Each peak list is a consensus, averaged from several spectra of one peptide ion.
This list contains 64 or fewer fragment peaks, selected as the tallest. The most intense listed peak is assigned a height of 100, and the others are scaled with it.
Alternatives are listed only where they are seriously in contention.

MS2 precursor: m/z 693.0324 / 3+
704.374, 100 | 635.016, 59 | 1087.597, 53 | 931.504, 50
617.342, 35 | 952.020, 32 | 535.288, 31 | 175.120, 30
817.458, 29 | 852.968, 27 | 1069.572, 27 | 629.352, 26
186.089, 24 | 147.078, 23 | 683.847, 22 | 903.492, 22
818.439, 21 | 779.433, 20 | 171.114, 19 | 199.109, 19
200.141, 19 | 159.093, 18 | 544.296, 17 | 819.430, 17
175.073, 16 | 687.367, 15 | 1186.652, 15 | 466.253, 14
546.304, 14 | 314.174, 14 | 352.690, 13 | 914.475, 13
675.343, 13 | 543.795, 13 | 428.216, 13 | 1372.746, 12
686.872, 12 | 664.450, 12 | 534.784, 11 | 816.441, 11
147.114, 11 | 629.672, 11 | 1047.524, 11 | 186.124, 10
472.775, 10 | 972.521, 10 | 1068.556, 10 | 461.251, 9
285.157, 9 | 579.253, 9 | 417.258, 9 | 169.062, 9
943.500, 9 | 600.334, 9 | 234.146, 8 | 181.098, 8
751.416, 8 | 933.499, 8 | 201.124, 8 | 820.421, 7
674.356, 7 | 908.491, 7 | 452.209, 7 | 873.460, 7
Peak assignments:
175.120  y1
417.258  y3
546.304  y4
617.342  y5
704.374  y6
352.690  y6²⁺
817.458  y7
931.504  y8
466.253  y8²⁺
1087.597  y10
544.296  y10²⁺
1186.652  y11
1372.746  y12
686.872  y12²⁺
779.433  y14²⁺
852.968  y15²⁺
903.492  y16²⁺
635.016  y17³⁺
175.073  b2
1047.524  b10
687.367  b13²⁺
914.475  y8-NH3
1069.572  y10-H2O
535.288  y10-H2O²⁺
147.078  a2
171.114  internal PT-CO
181.098  internal PT-H2O
186.124  internal GK
199.109  internal PT
201.124  internal LS
159.093  imm W
Putative peptide: SSPTFGKWVGVNLSAENKR
Confidence: very high, 99%
Alternative assignments: -
Formula: C92H145N27O28 | Cleavages seen: 15 of 18

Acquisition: This sample is of Escherichia coli origin. The fragments were produced by HCD.